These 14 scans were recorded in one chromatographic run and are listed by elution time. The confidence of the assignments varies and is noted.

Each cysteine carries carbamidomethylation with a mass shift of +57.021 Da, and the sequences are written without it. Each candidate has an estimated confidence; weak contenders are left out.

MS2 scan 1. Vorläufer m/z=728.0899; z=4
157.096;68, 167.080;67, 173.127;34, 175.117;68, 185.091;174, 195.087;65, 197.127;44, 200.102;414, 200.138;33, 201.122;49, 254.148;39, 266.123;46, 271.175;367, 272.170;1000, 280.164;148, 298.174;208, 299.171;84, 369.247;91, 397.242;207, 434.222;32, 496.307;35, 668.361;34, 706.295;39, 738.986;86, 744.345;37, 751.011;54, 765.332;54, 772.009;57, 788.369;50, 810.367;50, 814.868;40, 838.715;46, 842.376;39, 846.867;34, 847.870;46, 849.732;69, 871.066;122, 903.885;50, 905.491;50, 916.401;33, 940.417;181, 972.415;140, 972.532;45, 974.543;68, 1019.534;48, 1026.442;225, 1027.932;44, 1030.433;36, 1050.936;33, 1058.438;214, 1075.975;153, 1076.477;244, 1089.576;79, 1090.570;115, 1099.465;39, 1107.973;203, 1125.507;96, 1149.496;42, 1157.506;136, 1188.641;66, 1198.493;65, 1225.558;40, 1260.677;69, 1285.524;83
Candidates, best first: {"AAGVPSIVVGDHNYGEGSSREHAAM[Oxidation]EPR": "90%"}
Elemental formula: C121H189N39O43S
Monoisotopic mass: 2908.3522 Da
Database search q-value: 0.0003
Explained peaks: 175.117 [y_1]; 272.170 [y_2]; 765.332 [y_14^2]; 846.867 [y_15^2]; 903.885 [y_16^2]; 972.415 [y_17^2]; 1058.438 [y_19^2]; 1107.973 [y_20^2]; 738.986 [y_20^3]; 1157.506 [y_21^2]; 772.009 [y_21^3]; 838.715 [y_23^3]; 871.066 [y_24^3]; 200.102 [b_3]; 299.171 [b_4]; 814.868 [y_15-CH4SO^2]; 940.417 [y_17-CH4SO^2]; 1026.442 [y_19-CH4SO^2]; 1075.975 [y_20-CH4SO^2]; 1099.465 [y_20-NH3^2]; 1125.507 [y_21-CH4SO^2]; 271.175 [a_4]; 157.096 [int GV]; 167.080 [int PS-H2O]; 173.127 [int SI-CO]; 185.091 [int PS]; 197.127 [int VP]; 201.122 [int SI]; 254.148 [int GVP]; 280.164 [int PSI-H2O]; 298.174 [int PSI]; 369.247 [int IVVG]; 397.242 [int VPSI]; 496.307 [int PSIVV]; 1076.477 [y_20-CH4SO^2 iso1]

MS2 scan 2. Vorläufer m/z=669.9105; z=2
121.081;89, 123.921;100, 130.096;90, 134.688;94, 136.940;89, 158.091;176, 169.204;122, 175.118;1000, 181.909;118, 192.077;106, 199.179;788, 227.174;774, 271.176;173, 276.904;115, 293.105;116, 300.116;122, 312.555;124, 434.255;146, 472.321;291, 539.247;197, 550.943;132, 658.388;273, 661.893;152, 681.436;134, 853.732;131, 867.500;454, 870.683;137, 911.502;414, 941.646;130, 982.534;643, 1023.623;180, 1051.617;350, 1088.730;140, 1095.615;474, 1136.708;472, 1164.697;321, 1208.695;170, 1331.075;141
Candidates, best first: {"ILIANRGEIALR": "90%"}
Elemental formula: C59H107N19O16
Monoisotopic mass: 1337.8143 Da
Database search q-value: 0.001
Explained peaks: 175.118 [y_1]; 472.321 [y_4]; 658.388 [y_6]; 227.174 [b_2]; 681.436 [b_6]; 867.500 [b_8]; 434.255 [b_8^2]; 1051.617 [b_10]; 1164.697 [b_11]; 158.091 [y_1-NH3]; 271.176 [y_2-NH3]; 911.502 [y_8-NH3]; 982.534 [y_9-NH3]; 1095.615 [y_10-NH3]; 1208.695 [y_11-NH3]; 199.179 [a_2]; 1023.623 [a_10]; 1136.708 [a_11]

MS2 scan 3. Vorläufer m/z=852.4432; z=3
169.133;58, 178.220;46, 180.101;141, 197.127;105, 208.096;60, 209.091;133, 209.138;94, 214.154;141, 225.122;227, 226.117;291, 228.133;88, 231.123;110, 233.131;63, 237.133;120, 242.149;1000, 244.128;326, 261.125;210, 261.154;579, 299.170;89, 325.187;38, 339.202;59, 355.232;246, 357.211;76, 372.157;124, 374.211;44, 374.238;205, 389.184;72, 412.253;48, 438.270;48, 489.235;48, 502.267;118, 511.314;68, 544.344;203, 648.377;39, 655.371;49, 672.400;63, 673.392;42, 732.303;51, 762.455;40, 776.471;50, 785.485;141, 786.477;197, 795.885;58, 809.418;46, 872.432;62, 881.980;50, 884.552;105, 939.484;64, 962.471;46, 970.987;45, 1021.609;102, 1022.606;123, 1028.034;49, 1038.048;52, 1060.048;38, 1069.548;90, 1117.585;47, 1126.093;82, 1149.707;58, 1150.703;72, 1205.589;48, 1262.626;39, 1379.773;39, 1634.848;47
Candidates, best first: {"IQIM[Oxidation]IDKGM[Oxidation]DNDKHVLQGLINK": "99%"}
Elemental formula: C109H187N31O35S2
Monoisotopic mass: 2554.3247 Da
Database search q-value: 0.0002
Explained peaks: 261.154 [y_2]; 374.238 [y_3]; 544.344 [y_5]; 672.400 [y_6]; 785.485 [y_7]; 884.552 [y_8]; 1021.609 [y_9]; 511.314 [y_9^2]; 1149.707 [y_10]; 970.987 [y_17^2]; 242.149 [b_2]; 355.232 [b_3]; 502.267 [b_4]; 244.128 [y_2-NH3]; 357.211 [y_3-NH3]; 655.371 [y_6-NH3]; 962.471 [y_17-NH3^2]; 225.122 [b_2-NH3]; 438.270 [b_4-CH4SO]; 214.154 [a_2]; 209.138 [int HV-CO]; 228.133 [int IN]; 233.131 [int IM[Oxidation]-CO]; 237.133 [int HV]; 261.125 [int IM[Oxidation]]; 299.170 [int LQG]; 374.211 [int IM[Oxidation]I]; 389.184 [int QIM[Oxidation]]; 412.253 [int LQGL]; 489.235 [int IM[Oxidation]ID]; 1022.606 [y_9 iso1]; 1150.703 [y_10 iso1]

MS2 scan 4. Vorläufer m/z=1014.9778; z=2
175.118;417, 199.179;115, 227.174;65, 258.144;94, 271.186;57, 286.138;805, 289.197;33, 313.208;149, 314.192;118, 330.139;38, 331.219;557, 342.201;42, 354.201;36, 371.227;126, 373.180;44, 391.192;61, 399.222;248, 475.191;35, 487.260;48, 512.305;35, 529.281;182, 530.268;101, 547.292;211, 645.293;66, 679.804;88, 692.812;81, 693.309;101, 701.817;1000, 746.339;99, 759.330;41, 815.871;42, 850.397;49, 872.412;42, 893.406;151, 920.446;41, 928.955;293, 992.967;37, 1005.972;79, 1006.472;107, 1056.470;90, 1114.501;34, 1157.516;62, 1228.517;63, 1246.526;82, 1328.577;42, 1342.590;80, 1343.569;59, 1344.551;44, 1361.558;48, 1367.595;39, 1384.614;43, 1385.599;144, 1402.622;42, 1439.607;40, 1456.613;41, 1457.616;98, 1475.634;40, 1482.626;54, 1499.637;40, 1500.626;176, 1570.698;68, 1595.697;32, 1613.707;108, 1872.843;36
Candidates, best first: {"GDIIIDGGNTYFTDTDRR": "90%"}
Elemental formula: C86H133N25O32
Monoisotopic mass: 2027.9548 Da
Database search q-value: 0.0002
Explained peaks: 175.118 [y_1]; 331.219 [y_2]; 547.292 [y_4]; 1402.622 [y_12]; 701.817 [y_12^2]; 759.330 [y_13^2]; 815.871 [y_14^2]; 872.412 [y_15^2]; 928.955 [y_16^2]; 286.138 [b_3]; 399.222 [b_4]; 512.305 [b_5]; 313.208 [y_2-H2O]; 314.192 [y_2-NH3]; 529.281 [y_4-H2O]; 530.268 [y_4-NH3]; 645.293 [y_5-NH3]; 746.339 [y_6-NH3]; 893.406 [y_7-NH3]; 1056.470 [y_8-NH3]; 1157.516 [y_9-NH3]; 1328.577 [y_11-NH3]; 1384.614 [y_12-H2O]; 1385.599 [y_12-NH3]; 692.812 [y_12-H2O^2]; 693.309 [y_12-NH3^2]; 1499.637 [y_13-H2O]; 1500.626 [y_13-NH3]; 1613.707 [y_14-NH3]; 920.446 [y_16-NH3^2]; 258.144 [a_3]; 371.227 [a_4]; 1005.972 [prec-H2O^2]; 1006.472 [prec-NH3^2]; 199.179 [int II-CO]; 227.174 [int II]; 330.139 [int GGNT]; 342.201 [int DII]; 373.180 [int TDR]

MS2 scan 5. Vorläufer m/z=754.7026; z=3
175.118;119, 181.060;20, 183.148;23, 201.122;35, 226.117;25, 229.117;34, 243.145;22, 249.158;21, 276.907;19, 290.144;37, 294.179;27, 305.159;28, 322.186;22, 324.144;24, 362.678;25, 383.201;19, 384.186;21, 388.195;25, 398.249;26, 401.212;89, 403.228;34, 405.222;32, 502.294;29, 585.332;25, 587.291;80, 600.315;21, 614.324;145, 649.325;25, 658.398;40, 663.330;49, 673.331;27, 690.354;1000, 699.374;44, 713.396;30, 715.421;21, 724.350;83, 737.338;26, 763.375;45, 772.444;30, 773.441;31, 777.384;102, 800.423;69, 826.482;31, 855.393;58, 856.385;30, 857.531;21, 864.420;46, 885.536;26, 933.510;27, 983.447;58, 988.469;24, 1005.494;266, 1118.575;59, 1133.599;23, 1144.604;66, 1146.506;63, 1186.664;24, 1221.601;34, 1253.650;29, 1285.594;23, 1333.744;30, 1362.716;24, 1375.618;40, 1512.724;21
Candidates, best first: {"KPLNM[Oxidation]ILDDGGDLTNM[Oxidation]VIDR": "90%"}
Elemental formula: C94H160N26O34S2
Monoisotopic mass: 2261.1032 Da
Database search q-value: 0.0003
Explained peaks: 175.118 [y_1]; 290.144 [y_2]; 403.228 [y_3]; 502.294 [y_4]; 649.325 [y_5]; 763.375 [y_6]; 864.420 [y_7]; 600.315 [b_5]; 713.396 [b_6]; 826.482 [b_7]; 1285.594 [b_12]; 585.332 [y_5-CH4SO]; 699.374 [y_6-CH4SO]; 800.423 [y_7-CH4SO]; 1221.601 [b_12-CH4SO]

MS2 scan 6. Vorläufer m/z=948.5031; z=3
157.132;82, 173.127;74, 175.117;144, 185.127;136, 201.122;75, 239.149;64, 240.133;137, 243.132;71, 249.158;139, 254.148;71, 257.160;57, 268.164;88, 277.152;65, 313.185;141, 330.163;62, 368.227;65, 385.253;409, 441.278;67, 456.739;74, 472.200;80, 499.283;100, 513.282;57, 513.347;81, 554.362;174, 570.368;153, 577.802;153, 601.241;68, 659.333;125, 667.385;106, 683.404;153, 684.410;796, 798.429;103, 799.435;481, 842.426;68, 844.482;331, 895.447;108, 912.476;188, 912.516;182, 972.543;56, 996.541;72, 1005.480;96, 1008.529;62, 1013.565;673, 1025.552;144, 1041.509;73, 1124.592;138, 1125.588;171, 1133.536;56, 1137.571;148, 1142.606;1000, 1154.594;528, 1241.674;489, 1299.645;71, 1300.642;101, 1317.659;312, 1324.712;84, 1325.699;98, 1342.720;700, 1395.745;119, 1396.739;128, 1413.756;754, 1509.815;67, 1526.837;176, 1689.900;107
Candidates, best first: {"IAQKIEDNLEYIATVETIDNGKPIR": "99%"}
Elemental formula: C125H207N33O42
Monoisotopic mass: 2842.5076 Da
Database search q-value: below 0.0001
Explained peaks: 175.117 [y_1]; 385.253 [y_3]; 513.347 [y_4]; 570.368 [y_5]; 684.410 [y_6]; 799.435 [y_7]; 912.516 [y_8]; 1013.565 [y_9]; 1142.606 [y_10]; 1241.674 [y_11]; 1342.720 [y_12]; 1413.756 [y_13]; 1526.837 [y_14]; 1689.900 [y_15]; 185.127 [b_2]; 313.185 [b_3]; 441.278 [b_4]; 554.362 [b_5]; 683.404 [b_6]; 798.429 [b_7]; 912.476 [b_8]; 456.739 [b_8^2]; 1025.552 [b_9]; 513.282 [b_9^2]; 1154.594 [b_10]; 577.802 [b_10^2]; 1317.659 [b_11]; 659.333 [b_11^2]; 1137.571 [b_20^2]; 368.227 [y_3-NH3]; 667.385 [y_6-NH3]; 996.541 [y_9-NH3]; 1124.592 [y_10-H2O]; 1125.588 [y_10-NH3]; 1324.712 [y_12-H2O]; 1325.699 [y_12-NH3]; 1395.745 [y_13-H2O]; 1396.739 [y_13-NH3]; 1509.815 [y_14-NH3]; 895.447 [b_8-NH3]; 1008.529 [b_9-NH3]; 1299.645 [b_11-H2O]; 1300.642 [b_11-NH3]; 157.132 [a_2]; 173.127 [int TV-CO]; 201.122 [int TV]; 243.132 [int IE]; 249.158 [int YI-CO]; 257.160 [int QK]; 277.152 [int YI]; 330.163 [int TVE]; 472.200 [int IEDN]; 499.283 [int QKIE]

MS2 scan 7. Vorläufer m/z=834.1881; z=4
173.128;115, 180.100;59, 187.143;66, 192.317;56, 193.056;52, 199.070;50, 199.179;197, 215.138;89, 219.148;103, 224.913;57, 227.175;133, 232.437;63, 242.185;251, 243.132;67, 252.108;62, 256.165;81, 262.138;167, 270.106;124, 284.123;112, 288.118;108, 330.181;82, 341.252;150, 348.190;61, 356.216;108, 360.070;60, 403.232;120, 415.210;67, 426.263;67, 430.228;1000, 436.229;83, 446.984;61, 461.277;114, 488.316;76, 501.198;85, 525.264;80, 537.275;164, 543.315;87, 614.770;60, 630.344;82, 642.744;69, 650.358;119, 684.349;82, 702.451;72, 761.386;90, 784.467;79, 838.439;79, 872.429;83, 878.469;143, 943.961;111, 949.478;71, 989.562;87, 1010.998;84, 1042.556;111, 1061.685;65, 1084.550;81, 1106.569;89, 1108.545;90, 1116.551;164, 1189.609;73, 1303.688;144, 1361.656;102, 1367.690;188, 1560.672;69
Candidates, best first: {"LKVFTLAESLGGVESLANHPALM[Oxidation]THASIPADK": "90%"}
Elemental formula: C148H241N39O46S
Monoisotopic mass: 3332.7439 Da
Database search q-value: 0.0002
Explained peaks: 262.138 [y_2]; 430.228 [y_4]; 543.315 [y_5]; 630.344 [y_6]; 838.439 [y_8]; 1367.690 [y_13]; 684.349 [y_13^2]; 1116.551 [y_22^2]; 949.478 [y_28^3]; 242.185 [b_2]; 341.252 [b_3]; 488.316 [b_4]; 702.451 [b_6]; 989.562 [b_9]; 1303.688 [y_13-CH4SO]; 1084.550 [y_22-CH4SO^2]; 1189.609 [b_23-NH3^2]; 270.106 [int AES-H2O]; 284.123 [int PAD]; 288.118 [int AES]; 330.181 [int VFT-H2O]; 348.190 [int VFT]; 436.229 [int LANH]; 461.277 [int VFTL]

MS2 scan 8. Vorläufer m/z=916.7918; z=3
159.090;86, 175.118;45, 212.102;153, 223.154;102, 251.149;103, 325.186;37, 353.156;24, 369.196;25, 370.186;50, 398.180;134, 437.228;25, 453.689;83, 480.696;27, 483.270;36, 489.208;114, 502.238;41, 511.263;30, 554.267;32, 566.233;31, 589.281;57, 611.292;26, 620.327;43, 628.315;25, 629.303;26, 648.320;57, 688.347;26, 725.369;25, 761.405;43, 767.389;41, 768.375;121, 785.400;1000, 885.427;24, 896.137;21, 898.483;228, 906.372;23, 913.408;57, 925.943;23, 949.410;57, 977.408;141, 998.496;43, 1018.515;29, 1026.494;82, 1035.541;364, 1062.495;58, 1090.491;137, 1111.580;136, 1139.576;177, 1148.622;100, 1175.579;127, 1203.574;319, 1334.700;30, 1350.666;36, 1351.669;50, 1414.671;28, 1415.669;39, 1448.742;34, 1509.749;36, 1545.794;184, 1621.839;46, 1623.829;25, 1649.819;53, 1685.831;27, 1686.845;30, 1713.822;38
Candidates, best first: {"M[Oxidation]FRDPENALLPNWLHIPVGYHGR": "99%"}
Elemental formula: C126H186N36O32S
Monoisotopic mass: 2747.3755 Da
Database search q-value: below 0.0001
Explained peaks: 175.118 [y_1]; 369.196 [y_3]; 589.281 [y_5]; 688.347 [y_6]; 785.400 [y_7]; 898.483 [y_8]; 1035.541 [y_9]; 1148.622 [y_10]; 1334.700 [y_11]; 1448.742 [y_12]; 1545.794 [y_13]; 566.233 [b_4]; 906.372 [b_7]; 453.689 [b_7^2]; 977.408 [b_8]; 489.208 [b_8^2]; 1090.491 [b_9]; 1203.574 [b_10]; 1414.671 [b_12]; 1713.822 [b_14]; 925.943 [b_15^2]; 768.375 [y_7-NH3]; 1018.515 [y_9-NH3]; 502.238 [b_4-CH4SO]; 913.408 [b_8-CH4SO]; 480.696 [b_8-NH3^2]; 1026.494 [b_9-CH4SO]; 1139.576 [b_10-CH4SO]; 1350.666 [b_12-CH4SO]; 949.410 [a_8]; 1062.495 [a_9]; 1175.579 [a_10]; 1685.831 [a_14]; 212.102 [int PN]; 223.154 [int LH-CO]; 251.149 [int LH]; 325.186 [int LPN]; 398.180 [int PNW]; 437.228 [int WLH]; 511.263 [int LPNW]; 554.267 [int PVGYH]; 611.292 [int PVGYHG]; 648.320 [int PNWLH]; 761.405 [int PNWLHI]; 159.090 [immonium W]; 1351.669 [b_12-CH4SO iso1]; 1415.669 [b_12 iso1]; 1686.845 [a_14 iso1]

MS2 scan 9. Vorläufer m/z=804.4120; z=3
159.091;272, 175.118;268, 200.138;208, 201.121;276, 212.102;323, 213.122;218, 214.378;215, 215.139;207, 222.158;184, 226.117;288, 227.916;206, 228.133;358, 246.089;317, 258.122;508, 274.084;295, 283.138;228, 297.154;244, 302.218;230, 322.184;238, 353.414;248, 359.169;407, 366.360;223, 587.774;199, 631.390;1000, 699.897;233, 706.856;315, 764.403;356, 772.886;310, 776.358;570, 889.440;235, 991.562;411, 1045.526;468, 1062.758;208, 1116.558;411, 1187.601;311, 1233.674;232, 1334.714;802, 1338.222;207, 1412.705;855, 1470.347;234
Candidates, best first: {"AWTINIGATAPQAAGVIHTDFEK": "90%"}
Elemental formula: C109H167N29O33
Monoisotopic mass: 2410.2281 Da
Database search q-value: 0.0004
Explained peaks: 776.358 [y_6]; 889.440 [y_7]; 1045.526 [y_9]; 1116.558 [y_10]; 1187.601 [y_11]; 1412.705 [y_13]; 706.856 [y_13^2]; 258.122 [b_2]; 359.169 [b_3]; 228.133 [int AGV]; 297.154 [int APQ]; 159.091 [immonium W]
Likely interfering peptide: QM[Oxidation]TGGQFNVPIVFR, charge 2, m/z 805.41; its peaks: 175.118 [y_1]; 322.184 [y_2]; 631.390 [y_5]; 991.562 [y_8]; 1233.674 [y_11]; 1334.714 [y_12]

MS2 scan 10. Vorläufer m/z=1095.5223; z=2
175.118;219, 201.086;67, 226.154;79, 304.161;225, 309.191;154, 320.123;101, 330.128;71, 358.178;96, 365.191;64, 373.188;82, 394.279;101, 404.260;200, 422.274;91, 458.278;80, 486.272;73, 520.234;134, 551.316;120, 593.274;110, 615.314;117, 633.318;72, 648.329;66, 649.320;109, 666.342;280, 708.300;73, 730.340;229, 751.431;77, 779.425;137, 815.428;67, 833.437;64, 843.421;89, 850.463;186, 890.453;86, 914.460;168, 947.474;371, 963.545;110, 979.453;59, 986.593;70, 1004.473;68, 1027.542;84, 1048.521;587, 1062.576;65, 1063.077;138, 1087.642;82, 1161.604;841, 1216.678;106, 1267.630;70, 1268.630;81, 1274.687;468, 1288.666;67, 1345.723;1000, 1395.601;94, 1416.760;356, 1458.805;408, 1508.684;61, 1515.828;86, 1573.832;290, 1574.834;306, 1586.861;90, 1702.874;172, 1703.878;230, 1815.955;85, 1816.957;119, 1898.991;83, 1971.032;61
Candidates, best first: {"NPPIM[Oxidation]ILDEATSALDTESEK": "90%"}
Elemental formula: C92H152N22O37S
Monoisotopic mass: 2189.0409 Da
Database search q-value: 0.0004
Explained peaks: 593.274 [y_5]; 708.300 [y_6]; 979.453 [y_9]; 1395.601 [y_13]; 1508.684 [y_14]

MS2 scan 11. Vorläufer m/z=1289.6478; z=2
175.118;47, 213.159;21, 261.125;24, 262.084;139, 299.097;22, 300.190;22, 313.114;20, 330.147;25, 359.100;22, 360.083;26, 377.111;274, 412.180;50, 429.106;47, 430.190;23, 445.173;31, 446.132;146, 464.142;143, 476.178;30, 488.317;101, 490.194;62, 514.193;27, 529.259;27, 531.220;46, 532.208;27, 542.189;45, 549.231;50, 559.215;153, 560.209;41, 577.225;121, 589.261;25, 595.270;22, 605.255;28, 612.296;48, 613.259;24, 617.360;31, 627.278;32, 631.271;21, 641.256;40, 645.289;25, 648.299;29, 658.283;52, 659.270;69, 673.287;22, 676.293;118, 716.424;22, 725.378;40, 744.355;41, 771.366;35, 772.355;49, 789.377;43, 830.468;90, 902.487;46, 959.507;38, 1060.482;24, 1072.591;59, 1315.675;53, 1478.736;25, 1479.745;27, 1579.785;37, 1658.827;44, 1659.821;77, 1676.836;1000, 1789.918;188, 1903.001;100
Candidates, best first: {"M[Oxidation]NDSIVIIPTYNEIENVESIIR": "99%"}
Elemental formula: C112H184N28O39S
Monoisotopic mass: 2577.2996 Da
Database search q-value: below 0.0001
Explained peaks: 175.118 [y_1]; 488.317 [y_4]; 617.360 [y_5]; 716.424 [y_6]; 830.468 [y_7]; 959.507 [y_8]; 1072.591 [y_9]; 1315.675 [y_11]; 1478.736 [y_12]; 1579.785 [y_13]; 1676.836 [y_14]; 1789.918 [y_15]; 1903.001 [y_16]; 262.084 [b_2]; 377.111 [b_3]; 464.142 [b_4]; 577.225 [b_5]; 676.293 [b_6]; 789.377 [b_7]; 1658.827 [y_14-H2O]; 1659.821 [y_14-NH3]; 313.114 [b_3-CH4SO]; 359.100 [b_3-H2O]; 360.083 [b_3-NH3]; 446.132 [b_4-H2O]; 559.215 [b_5-H2O]; 612.296 [b_6-CH4SO]; 658.283 [b_6-H2O]; 659.270 [b_6-NH3]; 725.378 [b_7-CH4SO]; 771.366 [b_7-H2O]; 772.355 [b_7-NH3]; 549.231 [a_5]; 648.299 [a_6]; 213.159 [int IV]; 300.190 [int SIV]; 430.190 [int NDSI]; 605.255 [int PTYNE]; 1479.745 [y_12 iso1]

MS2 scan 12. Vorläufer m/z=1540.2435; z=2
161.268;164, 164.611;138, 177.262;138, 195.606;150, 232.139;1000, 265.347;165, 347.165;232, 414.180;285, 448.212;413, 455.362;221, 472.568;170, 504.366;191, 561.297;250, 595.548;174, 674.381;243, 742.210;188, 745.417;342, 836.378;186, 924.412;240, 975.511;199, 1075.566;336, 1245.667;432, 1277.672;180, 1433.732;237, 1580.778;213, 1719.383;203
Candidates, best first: {"GGPGMQEM[Oxidation]LAPTSLIM[Oxidation]GMGLGSSVALITDGR": "55%", "GGPGM[Oxidation]QEMLAPTSLIM[Oxidation]GMGLGSSVALITDGR": "30%"}
Explained peaks (first sequence): 232.139 [y_2]; 347.165 [y_3]; 448.212 [y_4]; 561.297 [y_5]; 674.381 [y_6]; 745.417 [y_7]; 1075.566 [y_11]; 1245.667 [y_13]; 1433.732 [y_15]; 1580.778 [y_16]; 414.180 [int PGMQ]

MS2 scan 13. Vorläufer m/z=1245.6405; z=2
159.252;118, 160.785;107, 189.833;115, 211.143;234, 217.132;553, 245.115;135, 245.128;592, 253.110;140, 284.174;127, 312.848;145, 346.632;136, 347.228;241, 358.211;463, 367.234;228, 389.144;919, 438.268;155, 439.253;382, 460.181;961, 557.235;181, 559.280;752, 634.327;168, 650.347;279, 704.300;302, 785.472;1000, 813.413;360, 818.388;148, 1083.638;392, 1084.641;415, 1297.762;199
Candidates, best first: {"[Gln->pyro-Glu]-QYNAPFLFETNVGAGLPIIDTVK": "90%"}
Elemental formula: C117H176N26O34
Monoisotopic mass: 2489.2842 Da
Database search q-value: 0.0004
Explained peaks: 347.228 [y_3]; 785.472 [y_7]; 1083.638 [y_11]; 389.144 [b_3]; 460.181 [b_4]; 557.235 [b_5]; 704.300 [b_6]; 211.143 [int LP]; 217.132 [int PF-CO]; 245.128 [int PF]; 358.211 [int PFL]; 439.253 [int PIID]; 1084.641 [y_11 iso1]

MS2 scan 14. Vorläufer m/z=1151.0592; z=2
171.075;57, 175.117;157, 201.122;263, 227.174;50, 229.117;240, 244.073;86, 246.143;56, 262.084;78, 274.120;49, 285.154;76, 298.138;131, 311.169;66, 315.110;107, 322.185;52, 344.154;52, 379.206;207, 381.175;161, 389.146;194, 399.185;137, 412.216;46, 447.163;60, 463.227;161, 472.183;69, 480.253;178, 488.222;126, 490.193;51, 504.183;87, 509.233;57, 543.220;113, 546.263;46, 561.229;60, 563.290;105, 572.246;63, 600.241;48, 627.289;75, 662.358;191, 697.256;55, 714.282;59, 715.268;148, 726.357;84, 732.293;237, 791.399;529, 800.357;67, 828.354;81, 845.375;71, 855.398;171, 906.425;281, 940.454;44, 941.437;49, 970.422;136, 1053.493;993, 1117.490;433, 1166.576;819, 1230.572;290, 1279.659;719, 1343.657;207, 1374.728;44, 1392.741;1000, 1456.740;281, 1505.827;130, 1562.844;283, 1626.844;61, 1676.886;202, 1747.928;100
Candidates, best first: {"DLCTANGILLIFDEVM[Oxidation]TGFR": "99%"}
Elemental formula: C101H161N25O32S2
Monoisotopic mass: 2300.1181 Da
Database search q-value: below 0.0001
Explained peaks: 175.117 [y_1]; 322.185 [y_2]; 379.206 [y_3]; 480.253 [y_4]; 627.289 [y_5]; 726.357 [y_6]; 855.398 [y_7]; 970.422 [y_8]; 1117.490 [y_9]; 1230.572 [y_10]; 1343.657 [y_11]; 1456.740 [y_12]; 1626.844 [y_14]; 229.117 [b_2]; 389.146 [b_3]; 490.193 [b_4]; 561.229 [b_5]; 732.293 [b_7]; 845.375 [b_8]; 463.227 [y_4-NH3]; 563.290 [y_5-CH4SO]; 662.358 [y_6-CH4SO]; 791.399 [y_7-CH4SO]; 906.425 [y_8-CH4SO]; 1053.493 [y_9-CH4SO]; 1166.576 [y_10-CH4SO]; 1279.659 [y_11-CH4SO]; 1392.741 [y_12-CH4SO]; 1505.827 [y_13-CH4SO]; 1562.844 [y_14-CH4SO]; 1676.886 [y_15-CH4SO]; 1747.928 [y_16-CH4SO]; 472.183 [b_4-H2O]; 543.220 [b_5-H2O]; 714.282 [b_7-H2O]; 715.268 [b_7-NH3]; 828.354 [b_8-NH3]; 940.454 [b_9-H2O]; 941.437 [b_9-NH3]; 201.122 [a_2]; 285.154 [int NGI]; 344.154 [int TANG]; 447.163 [int CTAN]

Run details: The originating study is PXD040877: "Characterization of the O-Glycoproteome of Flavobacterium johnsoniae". The sample was prepared from Flavobacterium johnsoniae UW101. Cells fractionated into membrane, soluble and culture fluid; SDS-PAGE, 12 gel bands excised, in-gel trypsin digestion; label-free LC-MS/MS on Orbitrap Fusion Lumos. The sample: strain: UW101; material: soluble fraction; extract: SDS-PAGE gel bands, trypsin digest. The protease used was trypsin. The instrument used was Orbitrap Fusion Lumos.